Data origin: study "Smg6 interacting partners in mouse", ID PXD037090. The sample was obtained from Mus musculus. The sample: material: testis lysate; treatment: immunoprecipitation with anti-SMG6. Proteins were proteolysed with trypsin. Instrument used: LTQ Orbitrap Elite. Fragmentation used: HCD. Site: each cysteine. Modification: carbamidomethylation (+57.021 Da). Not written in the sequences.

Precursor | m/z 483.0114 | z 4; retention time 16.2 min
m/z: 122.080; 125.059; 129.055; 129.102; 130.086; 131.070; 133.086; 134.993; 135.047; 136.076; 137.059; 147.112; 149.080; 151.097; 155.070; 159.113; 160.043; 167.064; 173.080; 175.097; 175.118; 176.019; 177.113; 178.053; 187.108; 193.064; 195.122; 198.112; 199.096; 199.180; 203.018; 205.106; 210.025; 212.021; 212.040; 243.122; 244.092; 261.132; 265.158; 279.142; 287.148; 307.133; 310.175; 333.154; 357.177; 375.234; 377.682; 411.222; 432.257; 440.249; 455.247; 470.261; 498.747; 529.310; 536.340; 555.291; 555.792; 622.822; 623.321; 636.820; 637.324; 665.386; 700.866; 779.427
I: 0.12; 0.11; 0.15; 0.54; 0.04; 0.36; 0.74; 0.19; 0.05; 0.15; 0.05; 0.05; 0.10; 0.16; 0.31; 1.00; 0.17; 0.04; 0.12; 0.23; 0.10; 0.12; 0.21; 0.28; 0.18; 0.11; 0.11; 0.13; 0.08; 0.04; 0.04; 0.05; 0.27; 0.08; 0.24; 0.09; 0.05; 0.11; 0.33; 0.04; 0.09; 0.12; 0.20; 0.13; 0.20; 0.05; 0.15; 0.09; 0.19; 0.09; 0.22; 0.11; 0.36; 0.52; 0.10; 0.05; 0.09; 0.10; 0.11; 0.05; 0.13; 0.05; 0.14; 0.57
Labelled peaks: 136.076 -> immonium Y; 175.118 -> y1; 265.158 -> y5²⁺; 375.234 -> y3; 377.682 -> b6²⁺; 432.257 -> y4; 498.747 -> b8²⁺; 529.310 -> y5; 555.291 -> b9²⁺; 636.820 -> b10²⁺; 700.866 -> b11²⁺
Sequence: DNRRPDLEIYKPGLSR
Assignment confidence: 99%
Calculated monoisotopic mass: 1928.0228 Da; Precursor mass error: -3.3 ppm; Matched intensity: 18%; Bonds covered: 8 of 15; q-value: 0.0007; Source protein: Telomerase-binding protein EST1A (Smg6, P61406); Observed mass: 1928.016 Da; Stretches of unproven order: D1-D6, L7-E8, L14-S15